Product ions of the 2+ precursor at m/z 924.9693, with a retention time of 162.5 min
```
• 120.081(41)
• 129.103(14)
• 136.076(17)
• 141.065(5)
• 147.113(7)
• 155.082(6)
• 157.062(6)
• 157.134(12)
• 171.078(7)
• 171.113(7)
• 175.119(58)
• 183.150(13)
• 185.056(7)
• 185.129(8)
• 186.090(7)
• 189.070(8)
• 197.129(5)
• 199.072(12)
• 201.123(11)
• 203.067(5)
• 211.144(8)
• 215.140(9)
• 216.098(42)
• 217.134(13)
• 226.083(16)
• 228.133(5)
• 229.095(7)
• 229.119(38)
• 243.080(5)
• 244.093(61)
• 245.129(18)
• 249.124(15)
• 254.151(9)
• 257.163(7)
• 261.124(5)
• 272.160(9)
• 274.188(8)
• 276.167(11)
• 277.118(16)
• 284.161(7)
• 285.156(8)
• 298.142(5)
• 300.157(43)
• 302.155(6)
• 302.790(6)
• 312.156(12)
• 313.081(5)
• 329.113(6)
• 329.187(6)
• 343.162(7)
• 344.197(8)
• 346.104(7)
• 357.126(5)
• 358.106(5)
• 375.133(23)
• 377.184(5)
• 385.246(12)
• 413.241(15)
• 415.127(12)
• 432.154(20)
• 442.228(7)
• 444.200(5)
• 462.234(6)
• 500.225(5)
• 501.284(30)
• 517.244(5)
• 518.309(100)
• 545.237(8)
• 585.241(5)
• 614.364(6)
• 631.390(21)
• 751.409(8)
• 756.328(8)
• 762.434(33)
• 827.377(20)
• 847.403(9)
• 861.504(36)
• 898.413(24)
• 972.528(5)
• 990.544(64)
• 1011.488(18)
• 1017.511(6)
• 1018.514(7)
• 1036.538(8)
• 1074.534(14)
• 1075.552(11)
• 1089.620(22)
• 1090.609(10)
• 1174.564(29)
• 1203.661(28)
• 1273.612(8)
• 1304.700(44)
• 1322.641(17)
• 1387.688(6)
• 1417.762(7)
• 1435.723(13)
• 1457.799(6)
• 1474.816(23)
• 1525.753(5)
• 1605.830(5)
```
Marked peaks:
| m/z | ion |
|---|---|
| 175.119 | y1 +R |
| 274.188 | y2 +V |
| 518.309 | y4 +PF |
| 631.390 | y5 +I |
| 762.434 | y6 +M |
| 861.504 | y7 +V |
| 990.544 | y8 +E |
| 1089.620 | y9 +V |
| 1203.661 | y10 +N |
| 1304.700 | y11 +T |
| 1474.816 | y13 +GL |
| 1605.830 | y14 +M |
| 244.093 | b2 +NE |
| 375.133 | b3 +M |
| 432.154 | b4 +G |
| 545.237 | b5 +L |
| 257.163 | y2-NH3 |
| 501.284 | y4-NH3 |
| 614.364 | y5-NH3 |
| 972.528 | y8-H2O |
| 1457.799 | y13-NH3 |
| 226.083 | b2-H2O |
| 357.126 | b3-H2O |
| 358.106 | b3-NH3 |
| 415.127 | b4-NH3 |
| 216.098 | a2 |
| 517.244 | a5 |
| 171.113 | internal-GL |
| 183.150 | internal-IP-CO |
| 189.070 | internal-MG |
| 197.129 | internal-LT-H2O |
| 201.123 | internal-VE-CO |
| 211.144 | internal-IP |
| 215.140 | internal-LT |
| 217.134 | internal-PF-CO |
| 229.119 | internal-VE |
| 245.129 | internal-PF |
| 254.151 | internal-GLT-H2O |
| 272.160 | internal-GLT |
| 302.155 | internal-MGL |
| 343.162 | internal-NVE |
| 344.197 | internal-PFV |
| 442.228 | internal-NVEV |
| 120.081 | imm. F |
Sequence: NEMGLTNVEVMIPFVR, confident, 99%
Mods: none
Chemical formula: C81H133N21O24S2
Theoretical neutral mass: 1847.9274 Da
Cleavages seen: 13 of 15
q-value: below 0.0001
Source protein: Phosphoenolpyruvate synthase (ppsA, B4EX56)
Position in protein: 635-650
Measured neutral mass: 1847.924 Da
Stretches of unproven order: N1-E2, P13-F14
Apparently also in the isolation window: FEANNVYLAAMYGETR (2+), giving y2 276.167, b2 277.118, y4 462.234, y7 827.377, y8 898.413, y9 1011.488, y10 1174.564

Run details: The study covers Candida albicans and Proteus mirabilis HI4320. Recorded for this sample: strain: HI4320; medium: KBM cell culture medium; treatment: none (unconditioned medium); time: 5 h. Cleaved with trypsin. Recorded on Q Exactive HF.